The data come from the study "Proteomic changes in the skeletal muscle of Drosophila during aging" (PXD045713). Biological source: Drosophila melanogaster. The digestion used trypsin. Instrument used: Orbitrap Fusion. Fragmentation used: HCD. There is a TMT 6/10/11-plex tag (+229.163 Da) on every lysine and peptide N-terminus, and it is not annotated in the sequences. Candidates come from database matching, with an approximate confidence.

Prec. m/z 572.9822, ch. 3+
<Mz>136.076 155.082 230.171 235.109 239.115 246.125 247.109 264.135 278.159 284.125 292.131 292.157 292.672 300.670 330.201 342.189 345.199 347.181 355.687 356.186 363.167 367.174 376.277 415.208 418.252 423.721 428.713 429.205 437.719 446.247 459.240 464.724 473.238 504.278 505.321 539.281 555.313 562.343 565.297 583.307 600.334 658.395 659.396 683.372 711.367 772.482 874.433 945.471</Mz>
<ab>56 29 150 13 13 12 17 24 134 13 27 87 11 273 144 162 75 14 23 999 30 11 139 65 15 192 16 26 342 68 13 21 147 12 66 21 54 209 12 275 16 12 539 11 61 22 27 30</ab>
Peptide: DTHQYAIPGEK
Estimated probability: 99%
Molecular formula: C71[13C]8H123N17[15N]2O23; Error: -0.0 ppm; Matched intensity: 80%; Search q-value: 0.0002
Matched peaks: immonium Y 136.08, internal PG 155.08, whole tag 230.17, internal YA 235.11, internal TH 239.12, internal QY-CO 264.14, internal PGE 284.13, internal QY 292.13, b3++ 292.16, y4++ 330.20, b1 345.20, b4-H2O++ 347.18, b4++ 356.19, internal QYA 363.17, internal THQ 367.17, y1 376.28, a2 418.25, b5-H2O++ 428.71, b5-NH3++ 429.21, b5++ 437.72, b2 446.25, b6-NH3++ 464.72, b6++ 473.24, y2 505.32, a3 555.31, y3 562.34, b3-H2O 565.30, b3 583.31, y4 659.40, a4 683.37, b4 711.37, y5 772.48, b5 874.43, b6 945.47